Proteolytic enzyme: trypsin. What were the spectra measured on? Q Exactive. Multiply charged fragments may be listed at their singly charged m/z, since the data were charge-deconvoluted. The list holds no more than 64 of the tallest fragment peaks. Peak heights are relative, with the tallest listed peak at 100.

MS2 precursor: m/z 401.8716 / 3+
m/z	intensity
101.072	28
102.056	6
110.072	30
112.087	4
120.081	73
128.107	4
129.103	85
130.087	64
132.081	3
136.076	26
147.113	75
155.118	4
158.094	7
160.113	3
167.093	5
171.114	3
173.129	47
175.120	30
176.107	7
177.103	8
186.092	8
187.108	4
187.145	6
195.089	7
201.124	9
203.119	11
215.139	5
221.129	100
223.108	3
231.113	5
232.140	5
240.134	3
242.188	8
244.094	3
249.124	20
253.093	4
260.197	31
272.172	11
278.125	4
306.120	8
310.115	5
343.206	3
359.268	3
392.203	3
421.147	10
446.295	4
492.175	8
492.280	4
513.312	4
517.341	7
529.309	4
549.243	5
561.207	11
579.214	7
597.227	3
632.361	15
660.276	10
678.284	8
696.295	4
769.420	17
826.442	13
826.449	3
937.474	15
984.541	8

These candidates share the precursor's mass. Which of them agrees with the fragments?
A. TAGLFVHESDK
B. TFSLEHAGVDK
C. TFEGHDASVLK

C, peptide TFEGHDASVLK. b and y ions matched: 1 for A, 2 for B and 9 for C.

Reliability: confident, 99%
Interpreted peaks: 102.056 (immonium E), 110.072 (immonium H), 120.081 (immonium F), 129.103 (y1-H2O), 130.087 (y1-NH3), 147.113 (y1), 167.093 (internal GH-CO), 187.108 (internal SV), 195.089 (internal GH), 215.139 (y4-NH3 2+), 221.129 (a2), 231.113 (b2-H2O), 242.188 (y2-H2O), 249.124 (b2), 253.093 (internal HD), 260.197 (y2), 310.115 (internal GHD), 359.268 (y3), 446.295 (y4), 517.341 (y5), 632.361 (y6), 769.420 (y7), 826.442 (y8), 937.474 (y9-H2O)